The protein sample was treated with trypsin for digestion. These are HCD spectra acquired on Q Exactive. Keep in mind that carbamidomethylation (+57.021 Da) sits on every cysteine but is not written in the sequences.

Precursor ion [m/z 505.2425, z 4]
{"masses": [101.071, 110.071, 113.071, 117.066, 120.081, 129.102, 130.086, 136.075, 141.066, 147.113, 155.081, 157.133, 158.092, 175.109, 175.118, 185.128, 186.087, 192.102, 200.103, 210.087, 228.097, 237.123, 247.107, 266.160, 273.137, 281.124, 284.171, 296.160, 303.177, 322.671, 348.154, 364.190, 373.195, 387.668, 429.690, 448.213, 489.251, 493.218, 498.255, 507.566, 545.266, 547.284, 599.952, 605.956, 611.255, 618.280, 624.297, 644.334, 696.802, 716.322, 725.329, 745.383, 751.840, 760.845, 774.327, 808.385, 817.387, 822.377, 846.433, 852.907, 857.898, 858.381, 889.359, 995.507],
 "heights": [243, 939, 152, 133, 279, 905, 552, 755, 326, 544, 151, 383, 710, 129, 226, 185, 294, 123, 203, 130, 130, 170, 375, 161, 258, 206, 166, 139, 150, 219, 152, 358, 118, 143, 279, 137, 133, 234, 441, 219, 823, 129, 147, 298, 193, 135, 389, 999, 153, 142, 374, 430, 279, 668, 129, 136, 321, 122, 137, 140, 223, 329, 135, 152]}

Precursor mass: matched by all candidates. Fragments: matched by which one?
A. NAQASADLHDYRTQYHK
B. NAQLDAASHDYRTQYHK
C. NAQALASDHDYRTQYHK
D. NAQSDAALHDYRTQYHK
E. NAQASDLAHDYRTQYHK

Option C.

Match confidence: high
Peak assignments: y1 (147.113), y2 (284.171), y7 (995.507), y7^2 (498.255), y9^2 (624.297), y11^2 (725.329), y12^2 (760.845), y12^3 (507.566), y13^2 (817.387), y13^3 (545.266), y14^2 (852.907), b2 (186.087), b12^3 (448.213), y1-H2O (129.102), y1-NH3 (130.086), y2-H2O (266.160), y7-H2O^2 (489.251), y11-H2O^2 (716.322), y12-H2O^2 (751.840), y13-H2O^2 (808.385), a2 (158.092), int AL-CO (157.133), int AL (185.128), int AQ (200.103), Imm-Q (101.071), Imm-H (110.071), Imm-Y (136.075)